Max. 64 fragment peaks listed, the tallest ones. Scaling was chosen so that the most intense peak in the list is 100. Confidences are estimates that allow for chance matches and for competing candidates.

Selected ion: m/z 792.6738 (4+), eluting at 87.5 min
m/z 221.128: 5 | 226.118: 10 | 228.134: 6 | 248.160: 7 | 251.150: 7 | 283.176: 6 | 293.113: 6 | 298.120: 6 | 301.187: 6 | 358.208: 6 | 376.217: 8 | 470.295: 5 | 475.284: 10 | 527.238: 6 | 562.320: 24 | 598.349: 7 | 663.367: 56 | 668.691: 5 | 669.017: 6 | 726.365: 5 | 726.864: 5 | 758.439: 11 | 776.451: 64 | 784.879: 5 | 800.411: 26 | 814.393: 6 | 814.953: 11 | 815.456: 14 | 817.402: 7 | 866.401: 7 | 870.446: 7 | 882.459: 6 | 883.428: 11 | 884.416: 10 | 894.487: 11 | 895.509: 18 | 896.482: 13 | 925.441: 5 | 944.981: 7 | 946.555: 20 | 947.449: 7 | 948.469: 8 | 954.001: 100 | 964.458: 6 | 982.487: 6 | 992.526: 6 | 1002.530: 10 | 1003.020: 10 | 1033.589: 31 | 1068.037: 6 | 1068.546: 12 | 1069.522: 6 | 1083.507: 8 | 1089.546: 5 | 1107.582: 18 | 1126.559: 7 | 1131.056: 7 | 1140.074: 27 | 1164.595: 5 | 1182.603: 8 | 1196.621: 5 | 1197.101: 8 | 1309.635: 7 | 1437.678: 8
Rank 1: KDILGASDPYVRVTLYDPMSGILTSVQTK [near certain, 99%]
Mods: none
Molecular formula: C141H231N35O45S
Precursor mass error: +2.4 ppm
Matched intensity: 65%
Taxon: Mus musculus
Order not shown by the fragments: K1-L4, G5-A6, S7-D8, P9-L15, T28-K29
Annotation: y2 (248.160), y3 (376.217), y4 (475.284), y5 (562.320), y6 (663.367), y7 (776.451), y9 (946.555), y10 (1033.589), b4 (470.295), b6 (598.349), b8 (800.411), b15^2 (814.953), b16^2 (896.482), b17^2 (954.001), b18^2 (1002.530), b18^3 (668.691), b19^2 (1068.037), b21^2 (1140.074), b22^2 (1196.621), y3-18 (358.208), y7-18 (758.439), b2-18 (226.118), b17-18^2 (944.981), b21-18^2 (1131.056), int(VQ) (228.134), b15^2 M+1 (815.456), b19^2 M+1 (1068.546)

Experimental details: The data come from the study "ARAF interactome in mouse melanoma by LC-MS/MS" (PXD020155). The sample originates from Mus musculus. Conditions of this sample: strain: NRAS-mutated mouse melanoma cells; material: cultured melanoma cells; medium: HAM F-12 with 10% fetal bovine serum; extract: anti-ARAF immunoprecipitation, on-bead tryptic digest. enzyme=trypsin. These are HCD spectra acquired on Q Exactive HF-X.